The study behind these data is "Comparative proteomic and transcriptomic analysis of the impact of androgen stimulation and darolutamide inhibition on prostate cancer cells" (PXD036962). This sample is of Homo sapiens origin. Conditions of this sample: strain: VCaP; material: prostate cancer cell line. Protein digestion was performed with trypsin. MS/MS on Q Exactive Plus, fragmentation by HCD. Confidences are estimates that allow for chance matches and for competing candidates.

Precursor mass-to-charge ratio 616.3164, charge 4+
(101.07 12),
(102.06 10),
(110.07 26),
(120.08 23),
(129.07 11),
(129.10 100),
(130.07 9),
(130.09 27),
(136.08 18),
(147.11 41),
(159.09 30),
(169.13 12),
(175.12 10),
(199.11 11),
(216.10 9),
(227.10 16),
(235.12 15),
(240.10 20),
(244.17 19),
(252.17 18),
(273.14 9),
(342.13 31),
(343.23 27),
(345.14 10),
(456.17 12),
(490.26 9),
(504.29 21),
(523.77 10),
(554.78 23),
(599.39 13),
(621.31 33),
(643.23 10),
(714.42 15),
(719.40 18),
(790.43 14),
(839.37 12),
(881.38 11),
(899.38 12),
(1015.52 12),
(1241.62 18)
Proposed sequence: [Formyl]-IKPHLM[Oxidation]SQELPEDWDKQPVK
Estimated probability: 40%
Alternatives: none of these, probability 60%
Ions assigned:
(101.07 12) "imm(Q)",
(102.06 10) "imm(E)",
(110.07 26) "imm(H)",
(120.08 23) "?",
(129.07 11) "?",
(129.10 100) "y1-H2O+",
(130.07 9) "?",
(130.09 27) "y1-NH3+",
(136.08 18) "?",
(147.11 41) "y1+",
(159.09 30) "imm(W)",
(169.13 12) "?",
(175.12 10) "?",
(199.11 11) "int(PE-CO)",
(216.10 9) "int(SQ)",
(227.10 16) "int(PE)",
(235.12 15) "int(PH)",
(240.10 20) "?",
(244.17 19) "?",
(252.17 18) "b2-H2O+",
(273.14 9) "?",
(342.13 31) "int(PED)",
(343.23 27) "y3+",
(345.14 10) "int(SQE)",
(456.17 12) "?",
(490.26 9) "b8++",
(504.29 21) "b4+",
(523.77 10) "?",
(554.78 23) "b9++",
(599.39 13) "y5+",
(621.31 33) "y10++",
(643.23 10) "int(PEDWD)",
(714.42 15) "y6+",
(719.40 18) "?",
(790.43 14) "?",
(839.37 12) "?",
(881.38 11) "?",
(899.38 12) "?",
(1015.52 12) "y8+",
(1241.62 18) "y10+"